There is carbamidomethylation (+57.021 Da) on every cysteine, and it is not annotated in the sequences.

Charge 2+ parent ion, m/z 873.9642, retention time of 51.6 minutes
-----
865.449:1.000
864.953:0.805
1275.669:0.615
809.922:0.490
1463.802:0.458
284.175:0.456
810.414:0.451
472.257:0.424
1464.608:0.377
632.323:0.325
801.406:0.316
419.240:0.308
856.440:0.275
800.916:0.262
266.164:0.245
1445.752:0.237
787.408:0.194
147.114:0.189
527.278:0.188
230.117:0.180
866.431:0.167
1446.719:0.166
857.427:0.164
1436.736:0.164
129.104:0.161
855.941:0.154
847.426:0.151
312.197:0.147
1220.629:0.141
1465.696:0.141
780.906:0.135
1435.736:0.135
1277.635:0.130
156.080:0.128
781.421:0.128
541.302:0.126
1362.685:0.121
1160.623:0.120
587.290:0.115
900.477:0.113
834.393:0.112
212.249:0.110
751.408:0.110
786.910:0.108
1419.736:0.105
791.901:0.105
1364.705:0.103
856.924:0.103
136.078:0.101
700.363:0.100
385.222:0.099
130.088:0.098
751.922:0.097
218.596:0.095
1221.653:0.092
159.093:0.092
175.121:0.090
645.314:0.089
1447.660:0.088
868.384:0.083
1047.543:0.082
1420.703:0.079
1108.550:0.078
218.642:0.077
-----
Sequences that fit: {"WPSRPYLFLDSTHK": "confident"}
Formula: C83H119N21O21
Share of listed intensity explained: 51%
Bond coverage: 10 of 13
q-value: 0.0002
Source protein: Unconventional myosin-Ib (MYO1B, O43795)
Protein's organism: Homo sapiens
Cleavage: one end was not made by the enzyme
Residues whose order the peaks leave open: P2-R4, P5-Y6
Fragment annotation: parent-NH3++ (865.449) | parent-H2O++ (864.953) | b(10) (1275.669) | y(2) (284.175) | y(4) (472.257) | b(13)++ (800.916) | y(2)-H2O (266.164) | y(12)-H2O (1445.752) | b(6) (787.408) | y(1) (147.114) | b(4) (527.278) | b(12)-NH3 (1446.719) | y(1)-H2O (129.104) | y(7) (847.426) | y(10) (1220.629) | y(13)++ (780.906) | b(11) (1362.685) | b(9) (1160.623) | y(5) (587.290) | b(7) (900.477) | b(13)-H2O++ (791.901) | Y immonium (136.078) | y(6) (700.363) | y(3) (385.222) | y(1)-NH3 (130.088) | W immonium (159.093) | b(8) (1047.543)

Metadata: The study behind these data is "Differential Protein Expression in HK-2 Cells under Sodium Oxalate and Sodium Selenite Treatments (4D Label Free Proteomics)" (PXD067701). Species: Homo sapiens. Experimental condition: strain: HK-2; material: cells. Proteolysis: trypsin. How were the spectra acquired? On Q Exactive, using HCD.